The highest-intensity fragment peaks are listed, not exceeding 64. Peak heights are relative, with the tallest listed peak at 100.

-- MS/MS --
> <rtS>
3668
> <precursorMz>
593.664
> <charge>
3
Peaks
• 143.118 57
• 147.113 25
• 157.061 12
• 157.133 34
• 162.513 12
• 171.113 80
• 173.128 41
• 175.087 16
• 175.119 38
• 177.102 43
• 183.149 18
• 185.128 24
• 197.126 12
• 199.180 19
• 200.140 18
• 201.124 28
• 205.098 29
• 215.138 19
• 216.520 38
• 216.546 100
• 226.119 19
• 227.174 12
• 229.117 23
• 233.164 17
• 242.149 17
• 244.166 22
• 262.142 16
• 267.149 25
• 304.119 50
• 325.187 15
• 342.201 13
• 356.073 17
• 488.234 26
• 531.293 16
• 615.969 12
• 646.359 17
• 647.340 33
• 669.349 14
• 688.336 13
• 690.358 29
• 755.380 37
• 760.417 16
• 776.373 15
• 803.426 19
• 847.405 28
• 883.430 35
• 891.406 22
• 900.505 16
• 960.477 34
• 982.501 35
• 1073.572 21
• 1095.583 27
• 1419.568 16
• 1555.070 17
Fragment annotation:
| m/z | ion |
|---|---|
| 175.119 | y1 +R |
| 531.293 | y5 |
| 755.380 | y7 +SH |
| 883.430 | y8 +Q |
| 982.501 | y9 +V |
| 1095.583 | y10 +I |
| 171.113 | b2 +VA |
| 242.149 | b3 +A |
| 760.417 | y14-18^2 |
| 325.187 | b4-18 |
| 143.118 | a2 |
| 342.201 | internal VEL |
Best hit: VAATVELIVQSHAGLDR, 0.99
Mods: none
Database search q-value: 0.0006
From protein: Fatty acid synthase (FASN, Q71SP7)
Order taken from the database: V1-A2, T4-L7, S11-H12, A13-D16

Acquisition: Organism: Bos taurus. Recorded for this sample: material: anterior pituitary; treatment: high plane of nutrition; time: 21 weeks of age. The proteins were cleaved with trypsin. Note that the data were acquired on Q Exactive HF with HCD fragmentation.